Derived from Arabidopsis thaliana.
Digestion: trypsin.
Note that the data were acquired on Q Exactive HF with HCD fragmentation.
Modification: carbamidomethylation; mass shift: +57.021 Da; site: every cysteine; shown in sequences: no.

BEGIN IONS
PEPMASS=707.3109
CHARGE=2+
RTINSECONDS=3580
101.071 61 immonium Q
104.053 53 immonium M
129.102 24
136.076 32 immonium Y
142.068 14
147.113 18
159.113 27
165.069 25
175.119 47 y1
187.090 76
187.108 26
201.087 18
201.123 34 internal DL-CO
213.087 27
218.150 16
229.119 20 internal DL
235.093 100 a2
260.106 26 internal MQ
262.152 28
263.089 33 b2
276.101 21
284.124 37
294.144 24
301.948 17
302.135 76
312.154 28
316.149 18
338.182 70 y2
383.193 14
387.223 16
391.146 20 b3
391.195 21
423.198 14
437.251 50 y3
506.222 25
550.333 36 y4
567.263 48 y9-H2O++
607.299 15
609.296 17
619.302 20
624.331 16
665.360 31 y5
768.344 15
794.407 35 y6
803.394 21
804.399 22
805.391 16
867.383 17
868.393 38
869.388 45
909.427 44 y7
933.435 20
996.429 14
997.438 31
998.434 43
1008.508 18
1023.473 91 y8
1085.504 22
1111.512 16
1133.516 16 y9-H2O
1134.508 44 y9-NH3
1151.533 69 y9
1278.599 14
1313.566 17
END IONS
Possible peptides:
- MMQNDEDLVYR (99%)
Precursor error: +0.6 ppm
Matched intensity: 48%
Observed mass: 1412.607 Da
Likely co-fragmented peptide: VSDLETM(+15.99)LDESR, charge 2, m/z 705.83; its peaks: b2 187.108, y2 262.152, b3 302.135, y3 391.195, y4 506.222, y5 619.302, y7 867.383, y8 996.429